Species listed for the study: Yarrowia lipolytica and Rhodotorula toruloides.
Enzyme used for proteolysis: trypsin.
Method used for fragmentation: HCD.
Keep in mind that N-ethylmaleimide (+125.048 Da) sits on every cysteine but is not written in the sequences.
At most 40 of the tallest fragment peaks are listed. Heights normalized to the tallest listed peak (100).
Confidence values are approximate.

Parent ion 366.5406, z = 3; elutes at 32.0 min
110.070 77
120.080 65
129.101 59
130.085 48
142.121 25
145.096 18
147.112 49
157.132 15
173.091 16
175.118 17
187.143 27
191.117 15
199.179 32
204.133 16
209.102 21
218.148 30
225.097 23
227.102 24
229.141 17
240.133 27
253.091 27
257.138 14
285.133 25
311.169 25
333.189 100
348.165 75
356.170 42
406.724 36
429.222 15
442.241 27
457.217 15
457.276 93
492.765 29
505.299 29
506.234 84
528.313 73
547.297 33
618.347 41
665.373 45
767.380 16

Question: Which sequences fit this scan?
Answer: LTAFHAPAAAK (prob. 0.99)

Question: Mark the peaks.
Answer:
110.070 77 immonium H
120.080 65 immonium F
129.101 59 y1-H2O
130.085 48 y1-NH3
142.121 25 ?
145.096 18 y3²⁺
147.112 49 y1
157.132 15 ?
173.091 16 int. TA
175.118 17 ?
187.143 27 a2
191.117 15 ?
199.179 32 ?
204.133 16 ?
209.102 21 int. HA
218.148 30 y2
225.097 23 ?
227.102 24 ?
229.141 17 y5²⁺
240.133 27 int. APA
253.091 27 ?
257.138 14 int. FH-CO
285.133 25 int. FH
311.169 25 int. APAA
333.189 100 y7²⁺
348.165 75 ?
356.170 42 int. AFH
406.724 36 y8²⁺
429.222 15 ?
442.241 27 y9²⁺
457.217 15 int. TAFH
457.276 93 y5
492.765 29 y10²⁺
505.299 29 ?
506.234 84 ?
528.313 73 y6
547.297 33 ?
618.347 41 ?
665.373 45 y7
767.380 16 ?

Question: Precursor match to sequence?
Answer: The mass error is -2.7 ppm, as the calculated m/z is 366.5416.